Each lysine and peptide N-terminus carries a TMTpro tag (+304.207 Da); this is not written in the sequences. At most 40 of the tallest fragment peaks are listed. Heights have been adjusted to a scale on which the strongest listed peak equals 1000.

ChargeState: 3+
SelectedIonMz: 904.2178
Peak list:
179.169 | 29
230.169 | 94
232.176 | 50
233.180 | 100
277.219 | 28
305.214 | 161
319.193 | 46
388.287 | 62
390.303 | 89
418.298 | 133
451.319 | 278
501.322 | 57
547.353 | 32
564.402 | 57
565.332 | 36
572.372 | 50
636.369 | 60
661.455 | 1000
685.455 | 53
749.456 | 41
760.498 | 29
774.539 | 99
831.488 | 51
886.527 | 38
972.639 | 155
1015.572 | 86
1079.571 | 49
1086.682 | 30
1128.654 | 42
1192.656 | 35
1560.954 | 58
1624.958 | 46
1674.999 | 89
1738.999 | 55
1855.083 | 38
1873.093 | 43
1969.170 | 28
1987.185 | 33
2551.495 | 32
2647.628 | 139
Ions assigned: 661.46 = y3 | 451.32 = y1 | 305.21 = whole tag | 972.64 = y6 | 418.30 = b1 | 774.54 = y4 | 390.30 = a1 | 1675.00 = b10-CH4SO | 1015.57 = b7-CH4SO | 636.37 = b3 | 1560.95 = b9-CH4SO | 564.40 = y2 | 1739.00 = b10 | 685.46 = b4-CH4SO | 572.37 = b3-CH4SO | 1079.57 = b7 | 1624.96 = b9 | 1873.09 = b12-CH4SO | 1128.65 = b8-CH4SO | 749.46 = b4 | 886.53 = b6-CH4SO | 565.33 = b2 | 1192.66 = b8 | 547.35 = int(KN) | 1086.68 = y7
Best match: LM[Oxidation]ALSNEIKNPTIPLK
Posterior probability: 99%
Precursor mass error: +1.2 ppm
Intensity explained: 78%
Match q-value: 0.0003
From protein: Myomesin 2 (Myom2, Q14BI5)
Species: Mus musculus
Observed mass: 2709.632 Da
Order not shown by the fragments: S5-E7, P11-T12

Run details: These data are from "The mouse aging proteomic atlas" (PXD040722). The specimen is from Mus musculus. Sample conditions: strain: C57BL/6J; genotype: wild type; mixed in run: ages 6, 15, 24 and 30 months. Digestion protease: trypsin. MS instrument: Orbitrap Fusion Lumos.